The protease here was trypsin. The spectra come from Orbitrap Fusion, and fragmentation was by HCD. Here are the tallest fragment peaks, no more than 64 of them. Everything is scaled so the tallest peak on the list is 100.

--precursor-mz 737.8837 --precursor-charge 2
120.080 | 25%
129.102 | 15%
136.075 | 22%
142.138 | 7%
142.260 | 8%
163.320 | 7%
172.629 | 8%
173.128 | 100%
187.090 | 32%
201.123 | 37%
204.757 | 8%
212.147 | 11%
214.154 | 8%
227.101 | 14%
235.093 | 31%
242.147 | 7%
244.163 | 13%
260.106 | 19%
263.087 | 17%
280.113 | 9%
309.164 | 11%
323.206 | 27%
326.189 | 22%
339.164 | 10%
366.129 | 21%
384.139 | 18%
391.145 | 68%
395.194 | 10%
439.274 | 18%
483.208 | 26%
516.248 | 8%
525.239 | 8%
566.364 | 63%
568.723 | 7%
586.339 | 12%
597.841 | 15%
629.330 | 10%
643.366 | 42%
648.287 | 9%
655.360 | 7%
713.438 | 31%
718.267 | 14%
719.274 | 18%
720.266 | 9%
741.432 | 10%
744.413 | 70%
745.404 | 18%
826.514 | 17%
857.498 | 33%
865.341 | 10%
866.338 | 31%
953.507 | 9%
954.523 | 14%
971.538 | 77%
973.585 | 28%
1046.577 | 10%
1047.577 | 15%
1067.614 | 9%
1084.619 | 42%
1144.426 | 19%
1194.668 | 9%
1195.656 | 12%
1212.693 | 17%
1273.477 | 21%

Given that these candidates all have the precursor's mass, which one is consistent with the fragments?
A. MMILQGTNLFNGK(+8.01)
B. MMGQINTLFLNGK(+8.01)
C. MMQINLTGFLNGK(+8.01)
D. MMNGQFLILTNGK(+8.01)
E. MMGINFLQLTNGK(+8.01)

MMQINLTGFLNGK(+8.01), listed as C. Matched b and y fragment ions: 5 for A, 6 for B, 12 for C, 4 for D and 4 for E.

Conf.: 99%
What each peak is:
y9	971.538
y7	744.413
b3	391.145
y6	643.366
y10	1084.619
y8	857.498
a2	235.093
imm(F)	120.080
y3	326.189
internal MQ	260.106
y4	439.274
b2	263.087
y11	1212.693
y11-H2O²⁺	597.841
y9-NH3	954.523
y11-NH3	1195.656
y5	586.339
y2	212.147
y3-NH3	309.164
y11-H2O	1194.668
y10-NH3	1067.614